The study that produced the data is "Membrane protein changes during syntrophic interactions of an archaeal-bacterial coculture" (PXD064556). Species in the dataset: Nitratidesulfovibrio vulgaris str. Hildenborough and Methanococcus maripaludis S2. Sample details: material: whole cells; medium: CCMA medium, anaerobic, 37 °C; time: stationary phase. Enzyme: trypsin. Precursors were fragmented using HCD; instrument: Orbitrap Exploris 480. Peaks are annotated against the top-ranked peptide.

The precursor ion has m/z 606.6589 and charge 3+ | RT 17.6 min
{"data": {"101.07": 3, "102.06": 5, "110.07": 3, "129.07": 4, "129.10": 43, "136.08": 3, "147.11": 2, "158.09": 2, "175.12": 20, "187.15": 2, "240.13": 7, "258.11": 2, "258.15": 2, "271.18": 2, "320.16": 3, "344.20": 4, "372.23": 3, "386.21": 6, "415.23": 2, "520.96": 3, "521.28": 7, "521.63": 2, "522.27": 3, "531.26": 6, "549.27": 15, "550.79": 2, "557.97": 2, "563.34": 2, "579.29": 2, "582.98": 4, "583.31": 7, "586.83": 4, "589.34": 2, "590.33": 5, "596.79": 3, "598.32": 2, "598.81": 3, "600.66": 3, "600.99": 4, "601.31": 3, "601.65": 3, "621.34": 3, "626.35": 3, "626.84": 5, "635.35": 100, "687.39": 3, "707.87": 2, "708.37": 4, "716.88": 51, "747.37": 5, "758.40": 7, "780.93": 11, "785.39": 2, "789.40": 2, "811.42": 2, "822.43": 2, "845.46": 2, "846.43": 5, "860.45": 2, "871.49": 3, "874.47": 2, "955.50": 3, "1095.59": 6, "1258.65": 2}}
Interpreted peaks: 101.07 [a2]; 102.06 [immonium E]; 129.07 [b2]; 136.08 [immonium Y]; 158.09 [y1-NH3]; 175.12 [y1]; 240.13 [internal-EK-H2O]; 258.11 [b3]; 258.15 [internal-EK]; 344.20 [y5++]; 386.21 [b4]; 520.96 [y13+++]; 531.26 [b5-H2O]; 549.27 [b5]; 582.98 [y15+++]; 583.31 [internal-PTVAVD]; 586.83 [y10++]; 600.66 [precursor-H2O+++]; 600.99 [precursor-NH3+++]; 626.35 [y11-H2O++]; 626.84 [y11-NH3++]; 635.35 [y11++]; 687.39 [y5]; 707.87 [y12-H2O++]; 708.37 [y12-NH3++]; 716.88 [y12++]; 747.37 [b7]; 780.93 [y13++]; 785.39 [y6-NH3]; 822.43 [b15++]; 845.46 [y14++]; 955.50 [y8-NH3]
Best hit: AGEKYPTVAVDRIQDR, probability 0.99
Calculated monoisotopic mass: 1816.9432 Da | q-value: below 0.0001 | From protein: YkgJ family cysteine cluster protein (DVU_3274, Q725Z9) | Protein's organism: Nitratidesulfovibrio vulgaris | Precursor neutral mass: 1816.955 Da | Order taken from the database: V8-D11, R12-D15